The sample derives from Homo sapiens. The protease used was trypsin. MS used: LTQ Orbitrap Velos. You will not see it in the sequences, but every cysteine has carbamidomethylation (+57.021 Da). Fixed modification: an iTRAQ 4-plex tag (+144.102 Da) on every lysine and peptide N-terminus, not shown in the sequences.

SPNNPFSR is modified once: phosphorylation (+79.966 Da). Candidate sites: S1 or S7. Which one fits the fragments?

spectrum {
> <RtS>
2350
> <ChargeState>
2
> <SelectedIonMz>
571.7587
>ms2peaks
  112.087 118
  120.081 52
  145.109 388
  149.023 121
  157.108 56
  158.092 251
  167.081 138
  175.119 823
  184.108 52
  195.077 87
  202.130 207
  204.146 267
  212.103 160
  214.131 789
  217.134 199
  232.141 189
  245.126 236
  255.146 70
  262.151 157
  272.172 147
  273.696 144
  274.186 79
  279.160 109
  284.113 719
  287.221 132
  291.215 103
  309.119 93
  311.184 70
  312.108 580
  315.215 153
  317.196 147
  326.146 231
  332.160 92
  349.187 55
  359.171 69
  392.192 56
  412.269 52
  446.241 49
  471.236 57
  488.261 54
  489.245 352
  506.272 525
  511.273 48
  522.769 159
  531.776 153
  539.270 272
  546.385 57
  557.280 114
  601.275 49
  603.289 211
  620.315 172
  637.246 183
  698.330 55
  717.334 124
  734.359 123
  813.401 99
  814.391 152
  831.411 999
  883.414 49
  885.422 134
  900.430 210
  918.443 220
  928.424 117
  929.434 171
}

It is S1, and not S7, that fits b1 at 312.108, y4 at 506.272 and y7 at 831.411. The peptide is S[+79.9663]PNNPFSR; the site is S1.

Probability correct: 99%
What each peak is:
112.087  imm R-NH3
120.081  imm F
145.109  tag ion
157.108  y1-H2O
158.092  y1-NH3
175.119  y1
184.108  int(PN-CO)
212.103  int(PN)
245.126  y2-NH3
262.151  y2
284.113  a1
311.184  b2-H3PO4
312.108  b1
326.146  int(PNN)
332.160  int(PFS)
359.171  y6-NH3²⁺
392.192  y3-NH3
488.261  y4-H2O
489.245  y4-NH3
506.272  y4
522.769  parent-H3PO4²⁺
539.270  b4-H3PO4
603.289  y5-NH3
620.315  y5
637.246  b4
717.334  y6-NH3
734.359  y6
813.401  y7-H2O
814.391  y7-NH3
831.411  y7